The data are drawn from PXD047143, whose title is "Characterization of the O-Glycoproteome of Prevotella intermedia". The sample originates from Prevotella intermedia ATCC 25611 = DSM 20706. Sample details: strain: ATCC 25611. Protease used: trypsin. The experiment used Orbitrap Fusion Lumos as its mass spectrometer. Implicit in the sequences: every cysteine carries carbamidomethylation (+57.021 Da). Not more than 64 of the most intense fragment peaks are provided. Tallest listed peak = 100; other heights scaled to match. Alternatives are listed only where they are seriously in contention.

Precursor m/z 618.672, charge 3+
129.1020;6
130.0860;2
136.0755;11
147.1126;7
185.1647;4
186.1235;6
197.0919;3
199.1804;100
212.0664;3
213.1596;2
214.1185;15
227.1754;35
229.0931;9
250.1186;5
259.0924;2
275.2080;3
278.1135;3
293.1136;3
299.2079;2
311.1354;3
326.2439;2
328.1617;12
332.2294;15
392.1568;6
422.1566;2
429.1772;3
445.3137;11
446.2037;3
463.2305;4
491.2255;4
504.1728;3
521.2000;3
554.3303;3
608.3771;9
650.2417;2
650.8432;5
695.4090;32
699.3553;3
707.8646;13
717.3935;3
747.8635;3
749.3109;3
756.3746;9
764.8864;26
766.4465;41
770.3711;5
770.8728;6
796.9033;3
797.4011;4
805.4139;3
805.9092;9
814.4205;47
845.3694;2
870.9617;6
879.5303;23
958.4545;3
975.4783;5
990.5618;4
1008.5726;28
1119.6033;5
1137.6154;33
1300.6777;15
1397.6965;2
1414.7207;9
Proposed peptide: LIVNNYEELASYLGKK, 0.99
Chemical formula: C85H136N20O26
Calculated monoisotopic mass: 1852.9935 Da
Matched intensity: 93%
Observed mass: 1852.994 Da
Order not shown by the fragments: none
Fragment ions:
* 147.1126 = y(1)
* 275.2080 = y(2)
* 332.2294 = y(3)
* 445.3137 = y(4)
* 608.3771 = y(5)
* 695.4090 = y(6)
* 766.4465 = y(7)
* 879.5303 = y(8)
* 1008.5726 = y(9)
* 1137.6154 = y(10)
* 1300.6777 = y(11)
* 650.8432 = y(11)++
* 1414.7207 = y(12)
* 707.8646 = y(12)++
* 764.8864 = y(13)++
* 814.4205 = y(14)++
* 870.9617 = y(15)++
* 227.1754 = b(2)
* 326.2439 = b(3)
* 554.3303 = b(5)
* 717.3935 = b(6)
* 975.4783 = b(8)
* 129.1020 = y(1)-H2O
* 130.0860 = y(1)-NH3
* 990.5618 = y(9)-H2O
* 1119.6033 = y(10)-H2O
* 1397.6965 = y(12)-NH3
* 699.3553 = y(12)-NH3++
* 756.3746 = y(13)-NH3++
* 805.4139 = y(14)-H2O++
* 805.9092 = y(14)-NH3++
* 958.4545 = b(8)-NH3
* 199.1804 = a(2)
* 185.1647 = internal IV-CO
* 186.1235 = internal GK
* 213.1596 = internal IV
* 214.1185 = internal VN
* 229.0931 = internal NN
* 250.1186 = internal NY-CO
* 259.0924 = internal EE
* 278.1135 = internal NY
* 293.1136 = internal YE
* 299.2079 = internal LGK
* 328.1617 = internal VNN
* 392.1568 = internal NNY
* 422.1566 = internal YEE
* 491.2255 = internal VNNY
* 521.2000 = internal NNYE
* 136.0755 = immonium Y